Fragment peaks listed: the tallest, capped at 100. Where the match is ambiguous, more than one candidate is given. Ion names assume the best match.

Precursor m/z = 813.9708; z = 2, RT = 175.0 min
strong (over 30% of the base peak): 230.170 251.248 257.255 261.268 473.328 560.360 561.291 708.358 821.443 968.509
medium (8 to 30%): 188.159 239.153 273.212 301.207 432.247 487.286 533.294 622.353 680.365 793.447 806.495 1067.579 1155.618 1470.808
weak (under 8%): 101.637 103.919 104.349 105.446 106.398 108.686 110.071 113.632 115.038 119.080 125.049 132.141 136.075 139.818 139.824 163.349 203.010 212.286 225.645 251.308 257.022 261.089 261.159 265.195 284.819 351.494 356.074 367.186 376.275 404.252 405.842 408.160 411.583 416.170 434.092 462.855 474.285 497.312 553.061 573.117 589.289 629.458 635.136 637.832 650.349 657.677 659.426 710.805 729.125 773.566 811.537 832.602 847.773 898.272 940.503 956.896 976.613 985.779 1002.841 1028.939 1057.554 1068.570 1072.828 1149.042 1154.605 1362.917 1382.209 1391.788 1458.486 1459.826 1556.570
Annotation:
| m/z | ion |
|---|---|
| 376.275 | y1 +K(tmt) |
| 473.328 | y2 +P |
| 560.360 | y3 +S |
| 659.426 | y4 +V |
| 806.495 | y5 +F |
| 301.207 | b1 +(tmt)-A |
| 432.247 | b2 +M |
| 561.291 | b3 +E |
| 708.358 | b4 +F |
| 821.443 | b5 +I |
| 968.509 | b6 +F |
| 1067.579 | b7 +V |
| 1154.605 | b8 +S |
| 273.212 | a1 |
| 404.252 | a2 |
| 533.294 | a3 |
| 680.365 | a4 |
| 793.447 | a5 |
| 408.160 | int(MEF) |
| 230.170 | tag ion |
Likeliest peptide: (tmt)-AMEFIFVSPK(tmt) (confidence 99%)
Modifications: a TMT 6/10/11-plex tag on the N-terminus and a TMT 6/10/11-plex tag on K10
Molecular formula: C72[13C]8H125N13[15N]2O18S
Precursor mass error: +0.8 ppm
Matched intensity: 49%
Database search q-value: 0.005
Protein match: Alpha-D-galactose-binding lectin (B3EWR1)
Location: 168-177
Species: Mytilus galloprovincialis
Termini: one end was not made by the enzyme
Order not fixed by the main ion series: none

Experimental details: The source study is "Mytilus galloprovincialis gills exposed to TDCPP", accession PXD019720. Species of origin: Mytilus galloprovincialis. Sample details: run type: fraction series; material: gills; mixed conditions: control, solvent control (acetone) and TDCPP 10 µg/L at 7 and 28 days; extract: high pH reversed-phase peptide fraction; fraction: fraction 7. The protein sample was treated with trypsin for digestion. Analysis was carried out on LTQ Orbitrap Elite.